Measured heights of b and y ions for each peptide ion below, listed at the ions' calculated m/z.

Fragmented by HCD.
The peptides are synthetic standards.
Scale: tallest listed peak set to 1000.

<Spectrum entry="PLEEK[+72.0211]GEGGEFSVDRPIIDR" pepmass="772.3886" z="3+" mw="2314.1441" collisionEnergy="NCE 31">
<mass>175.1190 211.1441 290.1459 307.1870 340.1867 385.2376 403.2299 469.2293 492.2853 535.8013 609.3355 613.3668 669.3454 702.3675 726.3668 730.8782 769.4679 795.3995 823.9103 855.4094 884.4948 923.9683 956.9680 988.4896 1013.5100 1053.0109 1070.5953 1098.4950 1109.5530 1245.5634 1431.6638</mass>
<rel_int>449 604 42 24 355 142 15 216 6 4 177 47 91 75 50 538 100 169 1000 38 6 370 30 422 4 814 7 27 178 7 14</rel_int>
<annotation>"y1" "b2" "y2" "y5++" "b3" "y6++" "y3" "b4" "y8++" "y9++" "y10++" "y5" "b5" "y12++" "b6" "y13++" "y6" "y14++" "y15++" "b7" "y7" "y16++" "b17++" "y17++" "b18++" "y18++" "y9" "b10" "y19++" "b11" "b13"</annotation>
</Spectrum>

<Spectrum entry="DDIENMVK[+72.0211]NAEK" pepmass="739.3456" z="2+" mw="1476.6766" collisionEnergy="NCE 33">
<mass>147.1128 231.0612 276.1554 344.1452 347.1925 446.2339 461.2354 473.1878 587.2308 661.3515 718.2712 760.4199 891.4604 1005.5034 1134.5459 1247.6300</mass>
<rel_int>211 397 132 270 211 16 547 105 86 1000 149 810 445 769 630 28</rel_int>
<annotation>"y1" "b2" "y2" "b3" "y3" "y7++" "y4" "b4" "b5" "y5" "b6" "y6" "y7" "y8" "y9" "y10"</annotation>
</Spectrum>

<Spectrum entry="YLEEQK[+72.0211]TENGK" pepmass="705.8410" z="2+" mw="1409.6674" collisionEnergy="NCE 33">
<mass>147.1128 204.1343 277.1547 318.1772 406.1973 447.2198 535.2399 548.2675 748.3835 876.4421 1005.4847 1134.5273 1247.6113</mass>
<rel_int>341 185 587 356 174 279 48 642 475 300 661 1000 129</rel_int>
<annotation>"y1" "y2" "b2" "y3" "b3" "y4" "b4" "y5" "y6" "y7" "y8" "y9" "y10"</annotation>
</Spectrum>

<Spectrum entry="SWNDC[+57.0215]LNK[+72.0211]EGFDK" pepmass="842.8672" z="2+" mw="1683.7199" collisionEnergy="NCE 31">
<mass>147.1128 262.1397 274.1186 388.1616 409.2082 455.2193 466.2296 503.1885 595.2722 712.3010 795.3883 890.3461 909.4312 1022.5153 1090.4623 1423.5947</mass>
<rel_int>378 431 1000 83 144 15 590 190 351 44 239 18 434 144 53 15</rel_int>
<annotation>"y1" "y2" "b2" "b3" "y3" "y7++" "y4" "b4" "y5" "b11++" "y6" "b7" "y7" "y8" "b8" "b11"</annotation>
</Spectrum>

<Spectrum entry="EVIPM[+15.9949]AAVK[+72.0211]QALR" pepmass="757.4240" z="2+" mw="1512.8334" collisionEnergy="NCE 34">
<mass>175.1190 229.1183 288.2030 359.2401 487.2987 538.3000 586.8264 643.3685 687.4148 786.4832 857.5203 928.5574 1075.5929 1172.6456</mass>
<rel_int>531 764 103 79 163 54 1000 48 438 329 512 968 161 576</rel_int>
<annotation>"y1" "b2" "y2" "y3" "y4" "y9++" "y10++" "y11++" "y5" "y6" "y7" "y8" "y9" "y10"</annotation>
</Spectrum>

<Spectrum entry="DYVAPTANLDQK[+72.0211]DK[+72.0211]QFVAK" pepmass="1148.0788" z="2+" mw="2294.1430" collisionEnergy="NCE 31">
<mass>147.1128 218.1499 279.0975 317.2183 378.1660 449.2031 464.2867 546.2559 592.3453 618.3351 647.3035 718.3406 732.3907 789.4121 792.4614 824.9307 852.4098 875.4545 907.4883 923.9809 959.4995 1107.6045 1188.5531 1235.6631 1350.6899 1388.6692 1463.7740 1577.8170 1648.8541 1749.9017 1846.9545 1917.9916</mass>
<rel_int>148 315 960 169 1000 213 200 13 119 10 15 64 45 30 203 17 7 11 181 565 285 96 9 141 202 5 55 75 92 36 174 28</rel_int>
<annotation>"y1" "y2" "b2" "y3" "b3" "b4" "y4" "b5" "y5" "y9++" "b6" "b7" "y11++" "y12++" "y6" "y13++" "b14++" "y14++" "y7" "y15++" "y16++" "y8" "b11" "y9" "y10" "b12" "y11" "y12" "y13" "y14" "y15" "y16"</annotation>
</Spectrum>

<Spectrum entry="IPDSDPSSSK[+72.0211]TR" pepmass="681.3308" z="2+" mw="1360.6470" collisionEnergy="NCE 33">
<mass>175.1190 211.1441 276.1666 326.1711 413.2031 417.7194 475.2329 476.2827 528.2300 563.3148 624.7888 625.2828 650.3468 737.3788 834.4316 949.4585 1036.4906 1151.5175 1248.5702</mass>
<rel_int>64 38 38 33 15 64 11 11 113 37 535 292 51 76 1000 96 200 282 125</rel_int>
<annotation>"y1" "b2" "y2" "b3" "b4" "y7++" "y8++" "y3" "b5" "y4" "y11++" "b6" "y5" "y6" "y7" "y8" "y9" "y10" "y11"</annotation>
</Spectrum>

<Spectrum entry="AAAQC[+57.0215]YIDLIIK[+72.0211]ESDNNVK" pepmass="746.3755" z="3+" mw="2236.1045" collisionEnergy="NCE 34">
<mass>143.0815 147.1128 214.1186 246.1812 342.1772 360.2242 474.2671 503.2460 559.7880 589.2940 676.3260 805.3687 1005.4847 1118.5688 1231.6528</mass>
<rel_int>218 319 74 115 130 111 288 186 114 184 810 1000 949 735 91</rel_int>
<annotation>"b2" "y1" "b3" "y2" "b4" "y3" "y4" "y8++" "y9++" "y5" "y6" "y7" "y8" "y9" "y10"</annotation>
</Spectrum>

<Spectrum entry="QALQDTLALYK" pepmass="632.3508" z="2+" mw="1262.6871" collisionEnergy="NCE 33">
<mass>147.1128 200.1030 310.1761 313.1870 423.2602 476.2609 494.2973 607.3813 708.4291 823.4560 841.4414 951.5146 1064.5986 1117.5887 1135.6357</mass>
<rel_int>488 428 973 398 360 57 491 161 336 1000 12 464 425 14 123</rel_int>
<annotation>"y1" "b2" "y2" "b3" "y3" "y8++" "y4" "y5" "y6" "y7" "b8" "y8" "y9" "b10" "y10"</annotation>
</Spectrum>